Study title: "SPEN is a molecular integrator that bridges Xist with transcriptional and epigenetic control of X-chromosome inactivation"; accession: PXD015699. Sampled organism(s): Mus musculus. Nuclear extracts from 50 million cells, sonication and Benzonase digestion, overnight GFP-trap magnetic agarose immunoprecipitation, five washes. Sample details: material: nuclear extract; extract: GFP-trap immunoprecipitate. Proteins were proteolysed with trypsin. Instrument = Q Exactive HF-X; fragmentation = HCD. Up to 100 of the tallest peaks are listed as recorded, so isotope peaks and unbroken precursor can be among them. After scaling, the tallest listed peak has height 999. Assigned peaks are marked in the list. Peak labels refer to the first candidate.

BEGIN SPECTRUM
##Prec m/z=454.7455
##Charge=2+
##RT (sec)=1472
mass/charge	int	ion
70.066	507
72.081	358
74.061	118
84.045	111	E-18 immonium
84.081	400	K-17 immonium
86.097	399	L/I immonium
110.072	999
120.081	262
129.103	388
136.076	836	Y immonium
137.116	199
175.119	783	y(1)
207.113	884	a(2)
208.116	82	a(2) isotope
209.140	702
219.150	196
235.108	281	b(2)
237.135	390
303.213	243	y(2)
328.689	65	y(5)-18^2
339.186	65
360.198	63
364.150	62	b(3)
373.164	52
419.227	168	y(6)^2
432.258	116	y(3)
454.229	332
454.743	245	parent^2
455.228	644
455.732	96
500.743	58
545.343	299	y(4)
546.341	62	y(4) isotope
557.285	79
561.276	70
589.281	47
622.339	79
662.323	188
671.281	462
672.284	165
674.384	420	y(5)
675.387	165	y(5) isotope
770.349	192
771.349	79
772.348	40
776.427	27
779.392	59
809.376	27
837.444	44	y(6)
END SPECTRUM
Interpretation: AYELEKR (confidence 0.75); AYEIEKR (confidence 0.25)
Mass alone cannot separate the I and L versions.
Observed mass: 907.476 Da